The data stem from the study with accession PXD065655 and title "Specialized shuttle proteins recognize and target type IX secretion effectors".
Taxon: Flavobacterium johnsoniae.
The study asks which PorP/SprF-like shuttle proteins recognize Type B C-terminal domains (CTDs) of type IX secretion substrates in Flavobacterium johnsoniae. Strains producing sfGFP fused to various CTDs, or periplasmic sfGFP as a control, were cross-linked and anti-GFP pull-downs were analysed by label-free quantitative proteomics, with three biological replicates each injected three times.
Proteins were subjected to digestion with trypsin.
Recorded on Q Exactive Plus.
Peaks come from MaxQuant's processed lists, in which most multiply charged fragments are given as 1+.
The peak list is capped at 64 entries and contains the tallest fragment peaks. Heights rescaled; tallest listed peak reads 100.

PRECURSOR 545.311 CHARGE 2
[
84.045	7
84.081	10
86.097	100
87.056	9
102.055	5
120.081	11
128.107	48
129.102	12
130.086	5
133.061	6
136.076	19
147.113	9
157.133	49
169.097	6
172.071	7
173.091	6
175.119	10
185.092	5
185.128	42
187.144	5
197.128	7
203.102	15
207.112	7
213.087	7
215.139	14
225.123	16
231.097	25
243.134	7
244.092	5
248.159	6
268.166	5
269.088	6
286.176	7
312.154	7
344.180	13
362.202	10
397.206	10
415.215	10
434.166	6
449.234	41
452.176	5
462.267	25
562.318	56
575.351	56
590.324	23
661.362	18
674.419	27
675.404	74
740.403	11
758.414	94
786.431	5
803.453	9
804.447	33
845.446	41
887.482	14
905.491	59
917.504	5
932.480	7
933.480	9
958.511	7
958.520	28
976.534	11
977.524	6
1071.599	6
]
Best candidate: LATEILSNTK (near certain)
Modified residues: none | Elemental formula: C47H84N12O17 | Monoisotopic mass: 1088.6077 Da | Backbone bonds with an ion: 9 of 9 | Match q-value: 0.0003 | Residues the ladder does not order: none
Fragment matches: 84.045 immonium E-H2O; 84.081 immonium K-NH3; 86.097 immonium L/I; 87.056 immonium N; 102.055 immonium E; 129.102 y1-H2O; 130.086 y1-NH3; 147.113 y1; 157.133 a2; 173.091 int(AT); 185.128 b2; 203.102 int(TE-CO); 213.087 int(TE-H2O); 215.139 int(EI-CO); 225.123 int(EI-H2O); 231.097 int(TE); 243.134 int(EI); 248.159 y2; 268.166 b3-H2O; 286.176 b3; 344.180 int(TEI); 362.202 y3; 397.206 b4-H2O; 415.215 b4; 449.234 y4; 562.318 y5; 675.404 y6; 786.431 y7-H2O; 804.447 y7; 887.482 y8-H2O; 905.491 y8; 958.520 y9-H2O; 976.534 y9